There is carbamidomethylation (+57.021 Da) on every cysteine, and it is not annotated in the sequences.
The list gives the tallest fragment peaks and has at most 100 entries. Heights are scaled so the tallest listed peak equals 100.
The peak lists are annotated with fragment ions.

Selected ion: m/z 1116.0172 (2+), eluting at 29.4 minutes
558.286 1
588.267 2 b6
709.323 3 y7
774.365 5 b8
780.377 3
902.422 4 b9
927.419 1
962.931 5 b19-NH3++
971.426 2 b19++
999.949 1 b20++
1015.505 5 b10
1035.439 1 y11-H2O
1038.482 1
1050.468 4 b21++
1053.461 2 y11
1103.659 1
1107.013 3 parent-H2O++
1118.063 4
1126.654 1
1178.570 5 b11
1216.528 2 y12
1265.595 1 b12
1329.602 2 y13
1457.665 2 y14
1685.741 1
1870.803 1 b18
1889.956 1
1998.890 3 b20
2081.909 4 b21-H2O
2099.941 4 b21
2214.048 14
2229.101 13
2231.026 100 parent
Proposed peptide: KADDSASVQLYSDAACTSAGTL
Reliability: 0.99
Could also be: none
Mods: only the fixed ones
Elemental formula: C91H147N25O38S
Error: +6.2 ppm
Share of listed intensity explained: 79%
Cleavages seen: 11 of 21
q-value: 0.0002
Protein: Uncharacterized protein (AM587_10004340, A0A0W8CW84)
Species: Phytophthora nicotianae
Observed mass: 2230.020 Da
Peptide ends: one end was not made by the enzyme
Stretches of unproven order: K1-A6, S7-V8, D13-A15, C16-S18

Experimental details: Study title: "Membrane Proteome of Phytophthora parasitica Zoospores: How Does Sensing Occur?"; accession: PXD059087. Organism(s): Phytophthora nicotianae. Recorded for this sample: material: zoospore flagella membrane fraction; time: zoospore stage; medium: V8 liquid medium, then 2% water agar for 7 days, zoospores released in water; extract: membrane-enriched (Mem-PER), SDS-PAGE gel band in-gel tryptic digest. Digest: trypsin. Measured on timsTOF Pro.